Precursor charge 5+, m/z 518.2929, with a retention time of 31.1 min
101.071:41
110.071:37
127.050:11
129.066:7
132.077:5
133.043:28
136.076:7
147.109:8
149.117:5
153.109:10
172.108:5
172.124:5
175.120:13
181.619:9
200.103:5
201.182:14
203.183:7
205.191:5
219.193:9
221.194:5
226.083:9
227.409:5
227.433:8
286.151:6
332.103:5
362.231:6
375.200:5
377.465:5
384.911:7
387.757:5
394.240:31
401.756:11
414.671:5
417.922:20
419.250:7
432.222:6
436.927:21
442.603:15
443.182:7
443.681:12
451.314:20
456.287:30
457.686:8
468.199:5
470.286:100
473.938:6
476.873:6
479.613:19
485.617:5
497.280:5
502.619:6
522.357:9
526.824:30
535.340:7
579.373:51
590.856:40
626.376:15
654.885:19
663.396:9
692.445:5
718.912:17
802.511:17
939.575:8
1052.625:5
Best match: [iTRAQ8plex]-REIVHIQAGQC[Carbamidomethyl]GNQIGAK[iTRAQ8plex]
Confidence: 0.50
Could also be: [iTRAQ8plex]-REIVHLQAGQC[Carbamidomethyl]GNQIGAK[iTRAQ8plex] (confidence 0.50)
Mass alone cannot separate the I and L versions.
Neutral mass: 2586.428 Da
Peak labels under the best match: 101.071 [imm. Q], 110.071 [imm. H], 129.066 [internal AG], 133.043 [imm. C(cam)], 172.108 [internal QA-CO], 200.103 [internal QA], 332.103 [internal C[Carbamidomethyl]GN], 394.240 [b7 3+], 401.756 [b4 2+], 417.922 [b8 3+], 436.927 [b9 3+], 451.314 [y1], 470.286 [b5 2+], 479.613 [b10 3+], 522.357 [y2], 526.824 [b6 2+], 579.373 [y3], 590.856 [b7 2+], 626.376 [b8 2+], 654.885 [b9 2+], 718.912 [b10 2+], 802.511 [b4], 939.575 [b5]

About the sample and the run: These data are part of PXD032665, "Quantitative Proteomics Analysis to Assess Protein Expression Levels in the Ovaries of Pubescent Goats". The sample originates from Capra hircus. Recorded for this sample: strain: Anhui white goat; material: ovary; itraq mix: prepubertal and pubertal ovaries. Proteins were subjected to digestion with trypsin. The measurements were made on Q Exactive HF.